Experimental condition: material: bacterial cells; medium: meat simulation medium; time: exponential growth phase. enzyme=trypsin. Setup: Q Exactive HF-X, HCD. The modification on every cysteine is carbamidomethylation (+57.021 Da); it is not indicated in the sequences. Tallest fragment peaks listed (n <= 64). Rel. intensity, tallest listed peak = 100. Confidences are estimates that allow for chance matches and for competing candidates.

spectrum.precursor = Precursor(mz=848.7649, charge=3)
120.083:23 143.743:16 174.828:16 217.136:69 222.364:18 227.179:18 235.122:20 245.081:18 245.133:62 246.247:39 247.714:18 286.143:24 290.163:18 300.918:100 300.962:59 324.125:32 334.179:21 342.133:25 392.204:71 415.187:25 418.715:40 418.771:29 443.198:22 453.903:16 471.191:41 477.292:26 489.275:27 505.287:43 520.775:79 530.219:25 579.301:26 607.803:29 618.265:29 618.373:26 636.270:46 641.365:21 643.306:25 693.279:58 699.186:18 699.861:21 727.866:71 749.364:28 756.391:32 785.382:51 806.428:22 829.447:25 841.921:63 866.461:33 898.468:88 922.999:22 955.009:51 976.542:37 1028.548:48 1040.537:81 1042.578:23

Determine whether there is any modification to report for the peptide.
Yes. On the peptide: oxidation on M21.

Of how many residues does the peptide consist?
It has 22 residues.

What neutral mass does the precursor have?
From (m/z − 1.00728) × 3 we get 2543.273 Da.

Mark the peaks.
579.301 y5, 806.428 y7, 1040.537 y9, 520.775 y9++, 727.866 y13++, 785.382 y14++, 841.921 y15++, 898.468 y16++, 955.009 y17++, 1028.548 y18++, 245.081 b2, 342.133 b3, 636.270 b5, 749.364 b6, 976.542 y9-CH4SO, 866.461 y16-CH4SO++, 324.125 b3-H2O, 471.191 b4-H2O, 618.265 b5-H2O, 217.136 int. PF-CO, 227.179 int. II, 235.122 int. PH, 245.133 int. PF, 286.143 int. LDG, 392.204 int. PFF, 415.187 int. DGLE, 505.287 int. PFFI, 618.373 int. PFFII, 120.083 imm. F

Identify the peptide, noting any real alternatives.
{"EDPFFIILDGLEDPHNLGSIM(ox)R": "confident"}

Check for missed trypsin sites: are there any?
The peptide contains none.

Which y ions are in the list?
y5, y7, y9, y13, y14, y15, y16, y17 and y18.

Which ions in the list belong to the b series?
b2, b3, b5 and b6.